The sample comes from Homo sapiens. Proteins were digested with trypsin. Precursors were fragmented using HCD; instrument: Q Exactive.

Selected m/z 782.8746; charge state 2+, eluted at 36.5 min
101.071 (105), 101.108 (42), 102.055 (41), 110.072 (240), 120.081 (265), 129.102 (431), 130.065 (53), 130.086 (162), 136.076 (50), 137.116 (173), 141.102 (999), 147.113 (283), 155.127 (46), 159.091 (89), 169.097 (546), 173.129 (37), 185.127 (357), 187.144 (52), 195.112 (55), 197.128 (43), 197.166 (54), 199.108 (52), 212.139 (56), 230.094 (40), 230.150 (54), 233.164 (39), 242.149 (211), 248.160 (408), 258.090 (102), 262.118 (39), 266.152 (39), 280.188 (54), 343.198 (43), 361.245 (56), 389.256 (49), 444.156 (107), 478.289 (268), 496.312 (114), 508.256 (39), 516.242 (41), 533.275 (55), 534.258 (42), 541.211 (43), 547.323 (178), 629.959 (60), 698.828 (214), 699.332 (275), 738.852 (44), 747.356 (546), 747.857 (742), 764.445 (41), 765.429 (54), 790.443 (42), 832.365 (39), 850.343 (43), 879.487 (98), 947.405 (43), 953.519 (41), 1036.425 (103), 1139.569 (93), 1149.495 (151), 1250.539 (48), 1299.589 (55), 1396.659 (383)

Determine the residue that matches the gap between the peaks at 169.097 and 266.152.
The spacing of 97.055 matches proline (P), whose residue mass is 97.053.

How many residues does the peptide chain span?
Length: 12 residues.

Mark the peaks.
147.11 (y1 +K); 248.16 (y2 +T); 361.25 (y3 +L); 547.32 (y4 +W); 790.44 (y6 +KD); 953.52 (y7 +Y); 1139.57 (y8 +E[Carbamidomethyl]); 1299.59 (y9 +C[Carbamidomethyl]); 1396.66 (y10 +P); 698.83 (y10++); 747.36 (y11++ +P); 169.10 (b2 +AP); 266.15 (b3 +P); 129.10 (y1-H2O); 130.09 (y1-NH3); 230.15 (y2-H2O); 738.85 (y11-NH3++); 141.10 (a2); 195.11 (int PP); 230.09 (int PC[Carbamidomethyl]-CO); 258.09 (int PC[Carbamidomethyl]); 444.16 (int PC[Carbamidomethyl]E[Carbamidomethyl]); 516.24 (int DWLT); 541.21 (int PPC[Carbamidomethyl]E[Carbamidomethyl]); 832.37 (int PPC[Carbamidomethyl]E[Carbamidomethyl]YK); 850.34 (int PC[Carbamidomethyl]E[Carbamidomethyl]YKD); 101.11 (immonium K); 136.08 (immonium Y); 159.09 (immonium W); 699.33 (y10++ iso1); 747.86 (y11++ iso1)

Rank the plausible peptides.
1. APPC[Carbamidomethyl]E[Carbamidomethyl]YKDWLTK: 0.90

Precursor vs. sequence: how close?
The error is -2.9 ppm relative to the theoretical m/z of 782.8769.

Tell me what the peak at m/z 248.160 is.
m/z 248.160 represents y2, namely the last 2 residues (TK), charge 1+.